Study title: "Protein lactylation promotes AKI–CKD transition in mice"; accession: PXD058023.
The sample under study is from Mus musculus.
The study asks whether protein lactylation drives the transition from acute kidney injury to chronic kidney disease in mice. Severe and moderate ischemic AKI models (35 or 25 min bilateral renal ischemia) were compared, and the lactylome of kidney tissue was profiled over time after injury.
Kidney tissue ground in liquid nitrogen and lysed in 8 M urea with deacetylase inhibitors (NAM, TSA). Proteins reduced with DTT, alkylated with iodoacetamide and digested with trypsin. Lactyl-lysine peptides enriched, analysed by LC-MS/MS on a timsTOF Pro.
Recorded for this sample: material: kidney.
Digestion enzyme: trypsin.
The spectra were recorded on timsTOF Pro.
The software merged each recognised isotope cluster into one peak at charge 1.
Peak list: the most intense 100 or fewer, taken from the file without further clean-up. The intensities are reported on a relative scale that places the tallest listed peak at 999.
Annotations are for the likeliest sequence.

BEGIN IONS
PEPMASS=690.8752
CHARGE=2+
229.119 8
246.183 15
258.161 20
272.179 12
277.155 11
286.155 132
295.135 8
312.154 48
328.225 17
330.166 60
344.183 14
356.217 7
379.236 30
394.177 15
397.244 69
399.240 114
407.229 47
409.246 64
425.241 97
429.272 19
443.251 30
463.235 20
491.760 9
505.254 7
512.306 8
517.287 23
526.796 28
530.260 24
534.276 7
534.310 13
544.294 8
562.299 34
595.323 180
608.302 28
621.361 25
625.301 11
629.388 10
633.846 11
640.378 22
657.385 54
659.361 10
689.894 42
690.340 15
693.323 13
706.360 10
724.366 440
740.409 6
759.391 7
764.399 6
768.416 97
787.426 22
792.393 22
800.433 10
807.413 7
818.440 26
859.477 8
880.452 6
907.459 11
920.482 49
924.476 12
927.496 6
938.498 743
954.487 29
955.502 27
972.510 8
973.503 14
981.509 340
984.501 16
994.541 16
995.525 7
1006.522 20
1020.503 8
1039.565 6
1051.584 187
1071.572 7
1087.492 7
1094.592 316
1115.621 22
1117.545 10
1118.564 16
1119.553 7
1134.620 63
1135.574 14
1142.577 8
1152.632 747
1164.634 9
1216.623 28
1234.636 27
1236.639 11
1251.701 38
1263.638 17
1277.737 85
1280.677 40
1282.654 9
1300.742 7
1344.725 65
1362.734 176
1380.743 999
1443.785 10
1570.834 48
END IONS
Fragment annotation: 246.18: y2; 409.25: y3; 595.32: y4; 724.37: y5; 938.50: y6; 1051.58: y7; 1152.63: y8; 1251.70: y9; 229.12: b2; 330.17: b3; 443.25: b4; 657.39: b5; 972.51: b7; 1135.57: b8; 1234.64: b9; 706.36: y5-H2O; 920.48: y6-H2O; 517.29: y7-H2O^2; 1134.62: y8-H2O; 312.15: b3-H2O; 425.24: b4-H2O; 768.42: b6-H2O; 954.49: b7-H2O; 1216.62: b9-H2O; 629.39: a5; 1380.74: p; 328.23: int. IK(hib); 344.18: int. K(hib)E; 429.27: int. TIK(hib); 530.26: int. K(hib)EW; 693.32: int. K(hib)EWY
Sequences that fit:
#1 EVTIK(hib)EWYVK | 90%
Modifications: hydroxyisobutyrylation on K5; Chemical formula: C66H101N13O19; Theoretical neutral mass: 1379.7337 Da; Share of listed intensity explained: 65%; Bond coverage: 9 of 9; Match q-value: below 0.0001; Source protein: Lipoamide acyltransferase component of branched-chain alpha-keto acid dehydrogenase complex, mitochondrial (Dbt, P53395); Species: Mus musculus; Observed mass: 1379.736 Da; Order taken from the database: none